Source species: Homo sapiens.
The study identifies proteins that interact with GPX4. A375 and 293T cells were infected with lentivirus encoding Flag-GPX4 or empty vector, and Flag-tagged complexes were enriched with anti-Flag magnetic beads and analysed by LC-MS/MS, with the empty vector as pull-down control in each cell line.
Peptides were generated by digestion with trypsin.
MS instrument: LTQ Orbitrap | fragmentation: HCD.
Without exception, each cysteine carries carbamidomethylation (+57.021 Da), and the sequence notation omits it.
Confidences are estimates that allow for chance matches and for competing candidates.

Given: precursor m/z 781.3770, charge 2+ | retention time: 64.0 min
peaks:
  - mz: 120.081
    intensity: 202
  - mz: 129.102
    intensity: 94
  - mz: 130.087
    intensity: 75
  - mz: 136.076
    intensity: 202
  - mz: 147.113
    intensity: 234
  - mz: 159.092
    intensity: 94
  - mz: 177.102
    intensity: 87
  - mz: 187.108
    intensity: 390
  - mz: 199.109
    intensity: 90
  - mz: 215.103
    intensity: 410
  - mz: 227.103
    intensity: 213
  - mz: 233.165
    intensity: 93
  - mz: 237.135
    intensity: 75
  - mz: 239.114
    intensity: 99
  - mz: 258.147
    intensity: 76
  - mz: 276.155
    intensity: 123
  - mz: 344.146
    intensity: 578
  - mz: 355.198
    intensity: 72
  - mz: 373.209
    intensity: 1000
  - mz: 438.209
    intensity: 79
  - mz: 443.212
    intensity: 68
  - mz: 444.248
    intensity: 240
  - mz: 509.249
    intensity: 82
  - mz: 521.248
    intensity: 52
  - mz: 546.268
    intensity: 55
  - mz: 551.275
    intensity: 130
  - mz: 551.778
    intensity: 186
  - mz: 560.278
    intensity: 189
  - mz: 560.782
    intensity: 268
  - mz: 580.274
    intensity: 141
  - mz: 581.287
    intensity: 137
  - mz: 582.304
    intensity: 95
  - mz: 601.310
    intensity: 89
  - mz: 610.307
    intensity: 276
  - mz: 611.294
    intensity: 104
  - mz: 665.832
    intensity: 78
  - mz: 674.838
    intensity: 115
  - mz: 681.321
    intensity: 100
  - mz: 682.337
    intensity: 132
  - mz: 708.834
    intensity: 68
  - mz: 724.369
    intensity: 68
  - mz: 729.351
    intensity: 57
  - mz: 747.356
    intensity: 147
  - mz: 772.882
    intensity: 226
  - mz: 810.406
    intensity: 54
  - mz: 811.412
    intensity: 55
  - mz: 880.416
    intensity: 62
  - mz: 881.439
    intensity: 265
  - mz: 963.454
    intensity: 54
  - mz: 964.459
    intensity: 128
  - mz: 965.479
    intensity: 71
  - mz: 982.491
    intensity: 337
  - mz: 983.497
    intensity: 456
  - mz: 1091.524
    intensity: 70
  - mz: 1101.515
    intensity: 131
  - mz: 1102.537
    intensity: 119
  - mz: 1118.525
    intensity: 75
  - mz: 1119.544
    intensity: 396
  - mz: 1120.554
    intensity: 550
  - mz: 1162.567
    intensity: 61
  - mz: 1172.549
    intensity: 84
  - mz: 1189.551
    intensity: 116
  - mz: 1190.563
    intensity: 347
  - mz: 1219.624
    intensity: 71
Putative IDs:
* DVEVHTAQTHAPEK, probability 90%
Molecular formula: C66H104N20O24
Precursor error: -8.8 ppm
Share of listed intensity explained: 65%
Backbone bonds with an ion: 11 of 13
Neutral mass: 1560.739 Da
Termini: one end was not made by the enzyme
Fragment annotation:
mz,ion
373.209,y3
344.146,b3
1120.554,y10 isotope
215.103,b2
1119.544,y10
187.108,a2
982.491,y9
881.439,y8
444.248,y4
147.113,y1
772.882,p-NH3++
227.103,internal-PE
560.278,y10++
580.274,b5
551.275,y10-H2O++
276.155,y2
1102.537,y10-NH3
1189.551,b11
681.321,b6
239.114,internal-HT
129.102,y1-H2O
199.109,internal-PE-CO
601.310,y11-NH3++
1172.549,b11-NH3
438.209,internal-HTAQ
665.832,y12-NH3++
258.147,y2-H2O
130.087,y1-NH3
1118.525,b10
237.135,internal-VH
355.198,y3-H2O
965.479,y9-NH3
443.212,b4
880.416,b8
811.412,y7 isotope
963.454,b9-H2O
810.406,y7